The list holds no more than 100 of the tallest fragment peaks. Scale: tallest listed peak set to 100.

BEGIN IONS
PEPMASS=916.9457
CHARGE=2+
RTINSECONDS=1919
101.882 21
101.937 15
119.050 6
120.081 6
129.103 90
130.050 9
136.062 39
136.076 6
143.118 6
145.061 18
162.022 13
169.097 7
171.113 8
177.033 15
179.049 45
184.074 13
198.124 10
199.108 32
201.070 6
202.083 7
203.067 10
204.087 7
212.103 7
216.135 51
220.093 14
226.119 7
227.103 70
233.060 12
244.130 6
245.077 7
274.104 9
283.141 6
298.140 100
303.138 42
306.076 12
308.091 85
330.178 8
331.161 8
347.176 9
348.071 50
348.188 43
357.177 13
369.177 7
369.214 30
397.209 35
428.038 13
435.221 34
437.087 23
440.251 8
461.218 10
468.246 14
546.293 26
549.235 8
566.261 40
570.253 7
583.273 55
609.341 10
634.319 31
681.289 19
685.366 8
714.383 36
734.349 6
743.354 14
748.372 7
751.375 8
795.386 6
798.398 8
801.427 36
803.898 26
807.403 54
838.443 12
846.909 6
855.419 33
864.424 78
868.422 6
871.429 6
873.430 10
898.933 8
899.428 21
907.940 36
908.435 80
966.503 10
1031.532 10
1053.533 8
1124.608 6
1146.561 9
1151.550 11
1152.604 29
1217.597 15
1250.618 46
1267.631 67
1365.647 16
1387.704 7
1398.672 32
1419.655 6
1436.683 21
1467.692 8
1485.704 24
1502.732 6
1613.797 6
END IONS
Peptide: PEAVADVRQSVDMSKNS
Match confidence: 0.99
Modifications: none
Calculated mass: 1831.8734 Da
Intensity explained: 61%
Protein match: Adrenodoxin, mitochondrial (Fdx1, P46656)
Position in protein: 172-188
Stretches of unproven order: none
Ions assigned: 143.118 int(AV-CO), 171.113 int(AV), 198.124 int(SK-H2O), 199.108 a2, 202.083 y2-H2O, 203.067 y2-NH3, 216.135 int(SK), 220.093 y2, 227.103 b2, 298.140 b3, 330.178 y3-H2O, 331.161 y3-NH3, 347.176 int(MSK), 348.188 y3, 357.177 int(AVAD), 369.214 a4, 397.209 b4, 435.221 y4, 440.251 a5, 461.218 int(MSKN), 468.246 b5, 549.235 y5-NH3, 566.261 y5, 583.273 b6, 634.319 b12++, 681.289 y6, 734.349 b14-H2O++, 743.354 b14++, 795.386 y15-NH3++, 798.398 b15-H2O++, 803.898 y15++, 807.403 b15++, 838.443 b8, 855.419 b16-H2O++, 864.424 b16++, 868.422 y16++, 907.940 parent-H2O++, 908.435 parent-NH3++, 966.503 b9, 1053.533 b10, 1124.608 a11, 1151.550 y10, 1152.604 b11, 1250.618 y11, 1267.631 b12, 1365.647 y12, 1398.672 b13, 1419.655 y13-NH3, 1436.683 y13, 1467.692 b14-H2O, 1485.704 b14, 1613.797 b15

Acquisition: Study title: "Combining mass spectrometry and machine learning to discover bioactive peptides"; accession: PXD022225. Species: Mus musculus. The experiment did not involve protease digestion of the sample. MS2 fragmentation method: HCD.